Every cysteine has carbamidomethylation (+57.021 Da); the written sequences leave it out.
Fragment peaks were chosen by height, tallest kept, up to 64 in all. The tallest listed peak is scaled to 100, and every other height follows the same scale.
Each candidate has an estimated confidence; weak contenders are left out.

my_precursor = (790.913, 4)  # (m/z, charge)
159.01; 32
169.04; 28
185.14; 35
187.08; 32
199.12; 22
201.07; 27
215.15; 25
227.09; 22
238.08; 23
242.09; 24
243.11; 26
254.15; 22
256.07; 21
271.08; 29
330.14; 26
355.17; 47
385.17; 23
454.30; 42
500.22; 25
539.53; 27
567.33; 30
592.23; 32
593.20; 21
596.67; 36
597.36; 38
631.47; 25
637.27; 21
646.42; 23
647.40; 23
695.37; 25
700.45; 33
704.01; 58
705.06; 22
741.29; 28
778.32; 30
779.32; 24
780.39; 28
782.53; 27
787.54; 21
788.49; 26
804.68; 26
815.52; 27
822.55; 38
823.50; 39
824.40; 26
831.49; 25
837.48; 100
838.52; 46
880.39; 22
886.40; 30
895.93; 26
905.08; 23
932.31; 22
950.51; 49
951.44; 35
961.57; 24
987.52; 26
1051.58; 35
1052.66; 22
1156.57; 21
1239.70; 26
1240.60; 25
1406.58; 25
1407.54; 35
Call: MSHHVWTAQNVDPASFLSTTLGNVLVTVK[Label:13C(6)15N(2)] (firm)
Mods: a heavy SILAC label on K29 | Molecular formula: C135[13C]6H222N36[15N]2O42S | Cleavages seen: 16 of 28 | Protein: Exocyst complex component 1 (EXOC1, Q9NV70) | Residues: 616-644 | Species: Homo sapiens | Measured neutral mass: 3159.623 Da | Residues the ladder does not order: M1-V5, T7-N10, P13-S15, S18-T19, N23-V24, V28-K29
Explained peaks: W immonium (159.01), b2-18 (201.07), y2 (254.15), y3 (355.17), y4 (454.30), y5 (567.33), b5 (592.23), b10^2 (596.67), b11^2 (646.42), b12^2 or b19^3 (704.01), b6 (778.32), y7 (780.39), b15-18^2 (822.55), b15^2 (831.49), y8 (837.48), y8 M+1 (838.52), b16-18^2 (895.93), b16^2 (905.08), b8-18 (932.31), y9 (950.51), y9 M+1 (951.44), b17^2 (961.57), y10 (1051.58), y10 M+1 (1052.66), y12 (1239.70), y12 M+1 (1240.60), b12 (1406.58)

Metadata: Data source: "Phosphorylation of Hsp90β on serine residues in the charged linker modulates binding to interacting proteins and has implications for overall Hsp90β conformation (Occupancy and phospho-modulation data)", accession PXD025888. Sample species: Homo sapiens. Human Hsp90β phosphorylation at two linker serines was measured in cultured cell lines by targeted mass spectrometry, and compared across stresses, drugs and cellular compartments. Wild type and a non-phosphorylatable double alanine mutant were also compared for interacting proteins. Run on Orbitrap Fusion. The fragment scans are low resolution (about ±0.5 m/z).